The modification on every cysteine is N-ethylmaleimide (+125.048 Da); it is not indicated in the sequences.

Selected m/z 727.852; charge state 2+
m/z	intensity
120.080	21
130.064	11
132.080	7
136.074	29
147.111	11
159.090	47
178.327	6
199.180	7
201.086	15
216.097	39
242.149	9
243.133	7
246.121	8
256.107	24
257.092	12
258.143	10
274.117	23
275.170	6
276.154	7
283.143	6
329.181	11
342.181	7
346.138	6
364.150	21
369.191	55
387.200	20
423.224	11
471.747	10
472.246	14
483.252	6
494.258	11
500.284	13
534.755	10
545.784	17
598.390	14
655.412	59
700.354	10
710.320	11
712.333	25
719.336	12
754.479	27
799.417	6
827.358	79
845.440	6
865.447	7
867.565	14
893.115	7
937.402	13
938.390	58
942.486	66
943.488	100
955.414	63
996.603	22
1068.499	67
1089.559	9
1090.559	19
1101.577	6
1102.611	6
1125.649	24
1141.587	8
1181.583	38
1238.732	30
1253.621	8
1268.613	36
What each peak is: y1 at 147.11, y2 at 276.15, y3 at 423.22, y4 at 494.26, y6 at 712.33, y7 at 827.36, y8 at 955.41, y9 at 1068.50, y9++ at 534.76, y10 at 1181.58, y11 at 1268.61, b2 at 274.12, b3 at 387.20, b4 at 500.28, y2-H2O at 258.14, y8-H2O at 937.40, y8-NH3 at 938.39, b2-H2O at 256.11, b3-H2O at 369.19, a2 at 246.12, p-NH3++ at 719.34, internal LQ at 242.15, immonium F at 120.08, immonium W at 159.09
Best hit: WSLLQDSMAFEK
Conf.: 0.99
Mods: none | Formula: C66H99N15O20S | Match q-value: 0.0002 | Precursor neutral mass: 1453.689 Da | Order taken from the database: S7-M8

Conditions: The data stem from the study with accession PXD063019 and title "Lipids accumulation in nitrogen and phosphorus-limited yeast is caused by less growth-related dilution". Organisms in this study: Yarrowia lipolytica and Rhodotorula toruloides. The enzyme used for digestion was trypsin. The data were collected using HCD fragmentation.